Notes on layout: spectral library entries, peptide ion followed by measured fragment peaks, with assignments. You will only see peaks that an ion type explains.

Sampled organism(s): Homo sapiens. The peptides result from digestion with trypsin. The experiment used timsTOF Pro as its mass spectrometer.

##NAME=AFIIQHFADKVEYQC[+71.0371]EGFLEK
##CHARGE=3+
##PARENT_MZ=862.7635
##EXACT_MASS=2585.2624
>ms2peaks
276.156 1 <y2>
332.196 4 <b3>
593.339 2 <y5>
635.853 3 <b11++>
700.376 3 <b12++>
722.371 1 <y6>
857.099 3 <p-NH3+++>
857.459 2 <b7>
896.413 3 <y7>
1017.491 1 <b17-NH3++>
1024.471 4 <y8>
1184.590 1 <y19++>
1187.540 3 <y9>
1220.596 1 <b20++>
1316.578 2 <y10>
1876.874 4 <y15>
2198.018 1 <b18>
2255.082 9 <y18>
2283.132 1 <a19>
2311.121 2 <b19>
2586.269 100 <p>
How sure: 0.99